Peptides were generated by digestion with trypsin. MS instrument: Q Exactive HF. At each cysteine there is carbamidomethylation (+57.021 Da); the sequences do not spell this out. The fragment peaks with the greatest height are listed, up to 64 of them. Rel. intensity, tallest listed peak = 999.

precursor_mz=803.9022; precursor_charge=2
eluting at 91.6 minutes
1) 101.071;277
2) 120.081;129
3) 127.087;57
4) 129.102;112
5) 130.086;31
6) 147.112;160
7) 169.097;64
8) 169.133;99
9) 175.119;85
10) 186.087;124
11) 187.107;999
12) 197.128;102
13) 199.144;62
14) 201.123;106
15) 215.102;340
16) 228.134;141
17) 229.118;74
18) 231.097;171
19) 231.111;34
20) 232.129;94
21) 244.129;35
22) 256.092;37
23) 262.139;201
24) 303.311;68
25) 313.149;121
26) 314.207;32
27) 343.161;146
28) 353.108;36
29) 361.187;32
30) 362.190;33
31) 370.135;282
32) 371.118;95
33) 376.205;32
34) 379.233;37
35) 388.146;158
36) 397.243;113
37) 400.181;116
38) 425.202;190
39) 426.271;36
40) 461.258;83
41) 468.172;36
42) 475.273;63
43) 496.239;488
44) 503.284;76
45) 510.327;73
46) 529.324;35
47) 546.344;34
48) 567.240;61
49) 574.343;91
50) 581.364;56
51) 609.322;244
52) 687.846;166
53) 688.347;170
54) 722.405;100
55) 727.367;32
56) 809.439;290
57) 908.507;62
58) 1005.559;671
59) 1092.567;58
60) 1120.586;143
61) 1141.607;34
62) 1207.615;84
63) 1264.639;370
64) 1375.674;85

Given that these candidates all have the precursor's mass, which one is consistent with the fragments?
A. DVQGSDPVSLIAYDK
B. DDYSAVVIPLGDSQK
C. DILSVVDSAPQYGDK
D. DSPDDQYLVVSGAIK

DVQGSDPVSLIAYDK, labeled A.

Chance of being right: 99%
Annotation: 101.071 -> Q immonium, 129.102 -> y1-H2O, 130.086 -> y1-NH3, 147.112 -> y1, 169.133 -> PV-CO internal, 186.087 -> QG internal, 187.107 -> a2, 197.128 -> PV internal, 201.123 -> SL internal, 215.102 -> b2, 228.134 -> VQ internal, 244.129 -> y2-H2O, 262.139 -> y2, 314.207 -> SLI internal, 343.161 -> b3, 388.146 -> QGSD internal, 397.243 -> PVSL internal, 400.181 -> b4, 425.202 -> y3, 496.239 -> y4, 503.284 -> y9++, 510.327 -> PVSLI internal, 581.364 -> PVSLIA internal, 609.322 -> y5, 687.846 -> y13-H2O++, 688.347 -> y13-H2O++ M+1, 722.405 -> y6, 809.439 -> y7, 908.507 -> y8, 1005.559 -> y9, 1120.586 -> y10, 1207.615 -> y11, 1264.639 -> y12, 1375.674 -> y13-NH3